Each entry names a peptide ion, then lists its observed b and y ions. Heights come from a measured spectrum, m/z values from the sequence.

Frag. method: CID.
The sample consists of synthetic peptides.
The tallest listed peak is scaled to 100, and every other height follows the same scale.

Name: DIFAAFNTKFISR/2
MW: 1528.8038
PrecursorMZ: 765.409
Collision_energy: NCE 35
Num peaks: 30
229.118 4 b2
262.151 7 y2
375.235 7 y3
376.187 18 b3
376.227 18 y6^2
433.248 2 y7^2
447.224 15 b4
506.782 10 y8^2
518.261 13 b5
522.303 32 y4
542.301 11 y9^2
577.819 18 y10^2
578.295 17 b10^2
650.398 15 y5
651.354 100 y11^2
665.329 7 b6
678.353 1 b12^2
707.896 30 y12^2
751.446 19 y6
779.372 1 b7
865.489 43 y7
880.420 5 b8
1008.515 1 b9
1012.557 66 y8
1083.595 48 y9
1154.632 24 y10
1155.583 22 b10
1268.667 5 b11
1301.700 8 y11
1355.699 2 b12

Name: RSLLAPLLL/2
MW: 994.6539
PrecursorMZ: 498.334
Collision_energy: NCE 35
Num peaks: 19
235.658 1 b4^2
244.140 1 b2
245.186 9 y2
271.176 1 b5^2
319.703 1 b6^2
357.224 1 b3
358.270 1 y3
376.245 11 b7^2
432.787 100 b8^2
455.323 27 y4
470.309 11 b4
526.360 4 y5
541.346 28 b5
638.398 1 b6
639.444 1 y6
751.482 25 b7
752.528 10 y7
839.560 1 y8
864.567 9 b8

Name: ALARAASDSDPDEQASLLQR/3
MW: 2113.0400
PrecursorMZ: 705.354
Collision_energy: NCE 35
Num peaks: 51
242.156 1 b5^2
256.166 1 b3
265.176 1 y4^2
303.178 15 y2
321.190 1 b7^2
344.211 1 y6^2
378.704 1 b8^2
408.240 3 y7^2
412.267 2 b4
416.262 38 y3
472.762 3 y8^2
479.733 10 b10^2
483.304 2 b5
528.259 2 b11^2
529.346 26 y4
530.275 7 y9^2
554.341 10 b6
578.801 100 y10^2
585.773 6 b12^2
616.378 66 y5
636.315 10 y11^2
641.373 13 b7
650.294 37 b13^2
679.831 5 y12^2
687.415 53 y6
714.323 11 b14^2
737.344 2 y13^2
749.842 93 b15^2
756.400 8 b8
780.860 4 y14^2
793.358 26 b16^2
815.473 23 y7
816.379 10 y15^2
843.432 9 b9
849.900 37 b17^2
929.948 1 y17^2
944.516 6 y8
958.459 77 b10
965.467 3 y18^2
1022.009 1 y19^2
1055.512 1 b11
1059.543 3 y9
1156.596 7 y10
1170.539 5 b12
1271.623 1 y11
1299.581 4 b13
1358.655 1 y12
1427.640 1 b14
1473.682 1 y13
1498.677 1 b15
1585.709 1 b16

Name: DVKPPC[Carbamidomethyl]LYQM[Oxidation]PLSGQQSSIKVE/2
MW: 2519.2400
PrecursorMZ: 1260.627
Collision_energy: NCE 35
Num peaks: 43
375.224 14 y3
440.250 6 b4
488.308 8 y4
537.303 1 b5
575.340 7 y5
662.372 15 y6
673.318 1 b11^2
697.334 5 b6
710.361 1 y13^2
773.376 7 b13^2
774.390 4 y14^2
790.430 7 y7
801.886 1 b14^2
810.418 13 b7
865.916 2 b15^2
912.464 4 y16^2
918.489 6 y8
973.461 17 b17^2
973.481 17 b8
975.511 45 y9
992.479 5 y17^2
1016.977 100 b18^2
1041.006 7 y18^2
1062.543 34 y10
1073.519 9 b19^2
1101.540 20 b9
1137.567 8 b20^2
1175.627 7 y11
1187.101 24 b21^2
1248.575 12 b10
1272.679 55 y12
1345.628 4 b11
1419.715 16 y13
1458.712 11 b12
1545.744 10 b13
1547.773 11 y14
1602.766 2 b14
1710.837 9 y15
1730.824 5 b15
1823.921 3 y16
1858.883 6 b16
1945.915 1 b17
1983.951 2 y17

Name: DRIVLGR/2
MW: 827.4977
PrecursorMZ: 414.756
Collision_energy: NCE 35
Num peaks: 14
175.119 6 y1
232.140 3 y2
272.135 4 b2
279.192 1 y5^2
299.190 1 b5^2
345.224 4 y3
357.243 100 y6^2
385.219 7 b3
444.293 6 y4
484.288 3 b4
557.377 12 y5
597.372 4 b5
654.393 9 b6
713.478 1 y6

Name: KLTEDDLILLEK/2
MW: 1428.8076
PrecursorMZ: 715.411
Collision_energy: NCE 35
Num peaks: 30
242.186 6 b2
276.155 10 y2
343.234 2 b3
351.669 1 b6^2
389.239 16 y3
408.211 1 b7^2
422.263 1 y7^2
464.753 1 b8^2
472.277 4 b4
502.324 26 y4
521.295 2 b9^2
544.298 1 y9^2
577.837 1 b10^2
587.304 14 b5
594.822 1 y10^2
615.408 9 y5
642.358 6 b11^2
651.364 1 y11^2
702.330 16 b6
728.492 20 y6
815.415 9 b7
843.519 27 y7
928.499 37 b8
958.546 29 y8
1041.583 37 b9
1087.588 22 y9
1154.667 34 b10
1188.636 100 y10
1283.709 25 b11
1301.720 60 y11

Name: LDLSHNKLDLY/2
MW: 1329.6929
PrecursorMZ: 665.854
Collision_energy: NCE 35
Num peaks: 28
229.118 6 b2
295.165 9 y2
326.189 1 y5^2
342.202 3 b3
383.211 1 y6^2
404.719 3 b7^2
410.192 1 y3
429.234 2 b4
451.740 13 y7^2
461.261 21 b8^2
495.256 10 y8^2
518.775 29 b9^2
523.276 2 y4
551.798 24 y9^2
566.293 27 b5
575.317 100 b10^2
609.312 7 y10^2
651.371 4 y5
680.336 5 b6
765.414 12 y6
808.431 19 b7
902.473 9 y7
921.515 21 b8
989.505 9 y8
1036.542 25 b9
1102.589 2 y9
1149.626 4 b10
1217.616 1 y10

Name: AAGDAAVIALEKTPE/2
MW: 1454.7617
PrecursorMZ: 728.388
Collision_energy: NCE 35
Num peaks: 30
245.113 35 y2
315.130 1 b4
346.161 6 y3
386.167 1 b5
394.213 1 y7^2
457.204 1 b6
474.256 5 y4
500.290 1 y9^2
555.811 1 b12^2
556.273 4 b7
571.327 1 y11^2
603.298 6 y5
606.335 3 b13^2
654.862 2 b14^2
657.351 1 y13^2
669.357 5 b8
716.383 4 y6
740.394 3 b9
787.420 6 y7
853.478 6 b10
900.504 5 y8
982.520 9 b11
999.572 2 y9
1070.609 1 y10
1110.615 11 b12
1141.646 1 y11
1211.663 100 b13
1256.673 1 y12
1308.716 1 b14
1313.695 1 y13

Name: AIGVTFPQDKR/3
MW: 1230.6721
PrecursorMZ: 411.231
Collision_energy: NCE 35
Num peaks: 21
152.111 1 y2^2
175.119 1 y1
185.128 7 b2
242.150 1 b3
273.653 1 y4^2
303.214 1 y2
322.180 1 y5^2
341.218 1 b4
395.714 1 y6^2
418.241 1 y3
442.266 1 b5
446.238 6 y7^2
495.772 1 y8^2
524.283 100 y9^2
529.287 1 b10^2
580.825 1 y10^2
589.334 1 b6
643.352 1 y5
790.421 1 y6
891.468 1 y7
929.473 1 b9